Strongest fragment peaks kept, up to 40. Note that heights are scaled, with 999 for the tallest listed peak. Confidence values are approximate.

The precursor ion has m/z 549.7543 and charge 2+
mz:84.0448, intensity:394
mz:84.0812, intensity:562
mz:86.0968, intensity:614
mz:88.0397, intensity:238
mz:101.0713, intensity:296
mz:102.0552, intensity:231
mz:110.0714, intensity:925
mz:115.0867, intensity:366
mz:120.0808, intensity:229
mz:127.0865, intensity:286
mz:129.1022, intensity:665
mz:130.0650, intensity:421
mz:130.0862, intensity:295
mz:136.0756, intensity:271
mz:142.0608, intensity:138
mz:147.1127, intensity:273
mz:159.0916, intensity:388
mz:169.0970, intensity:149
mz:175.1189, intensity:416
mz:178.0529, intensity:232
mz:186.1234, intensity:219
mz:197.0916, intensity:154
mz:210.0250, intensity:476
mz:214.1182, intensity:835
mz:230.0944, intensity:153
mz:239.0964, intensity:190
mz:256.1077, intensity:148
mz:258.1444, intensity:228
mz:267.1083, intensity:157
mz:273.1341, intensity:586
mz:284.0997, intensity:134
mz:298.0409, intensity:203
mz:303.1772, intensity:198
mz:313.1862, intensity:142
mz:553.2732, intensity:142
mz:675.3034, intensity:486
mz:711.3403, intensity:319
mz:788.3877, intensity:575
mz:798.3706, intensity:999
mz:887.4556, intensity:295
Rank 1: NWSGTYTGGR [moderate]
Neutral mass: 1097.494 Da
Interpreted peaks:
136.08 → imm(Y)
159.09 → imm(W)
175.12 → y1
273.13 → a2
284.10 → b2-NH3
553.27 → y5
711.34 → y7
798.37 → y8

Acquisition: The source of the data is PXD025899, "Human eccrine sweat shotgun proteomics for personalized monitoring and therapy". Taxon: Homo sapiens. Cleaved with trypsin. Acquired on Q Exactive Plus. The peak lists were processed by MaxQuant, which moves fragments of known charge to their 1+ m/z.